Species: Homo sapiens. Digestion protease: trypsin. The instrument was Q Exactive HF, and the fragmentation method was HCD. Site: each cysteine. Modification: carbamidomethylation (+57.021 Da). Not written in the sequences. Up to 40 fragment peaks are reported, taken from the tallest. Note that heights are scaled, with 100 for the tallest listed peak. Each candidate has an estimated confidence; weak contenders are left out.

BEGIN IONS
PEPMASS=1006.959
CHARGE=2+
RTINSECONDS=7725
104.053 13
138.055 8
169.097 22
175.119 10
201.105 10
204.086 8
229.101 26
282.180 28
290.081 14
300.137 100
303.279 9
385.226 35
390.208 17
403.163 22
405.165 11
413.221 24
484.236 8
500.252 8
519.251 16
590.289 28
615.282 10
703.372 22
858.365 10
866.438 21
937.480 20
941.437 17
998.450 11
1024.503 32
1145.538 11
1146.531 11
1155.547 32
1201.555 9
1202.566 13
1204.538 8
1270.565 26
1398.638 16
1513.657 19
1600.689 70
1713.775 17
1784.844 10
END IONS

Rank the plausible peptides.
  MPAISDQDMSAYLAEQSR	near certain

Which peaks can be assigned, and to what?
104.053 = M immonium, 169.097 = internal PA, 175.119 = y1, 201.105 = a2, 229.101 = b2, 282.180 = internal PAI, 300.137 = b3, 385.226 = a4, 390.208 = y3, 413.221 = b4, 500.252 = b5, 519.251 = y4, 590.289 = y5, 615.282 = b6, 703.372 = y6, 858.365 = b8, 866.438 = y7, 937.480 = y8, 941.437 = y17++, 998.450 = prec-NH3++, 1024.503 = y9, 1155.547 = y10, 1270.565 = y11, 1398.638 = y12, 1513.657 = y13, 1600.689 = y14, 1713.775 = y15

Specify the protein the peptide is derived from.
Plexin-A1 (PLXNA1, Q9UIW2), residues 1823 to 1840.

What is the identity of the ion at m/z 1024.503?
At m/z 1024.503 the ion is y9, which denotes the last 9 residues (SAYLAEQSR), charge 1+.

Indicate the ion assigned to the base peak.
For m/z 300.137, the assignment is b3: the first 3 residues (MPA), charge 1+.

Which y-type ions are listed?
y1, y3, y4, y5, y6, y7, y8, y9, y10, y11, y12, y13, y14, y15 and y17.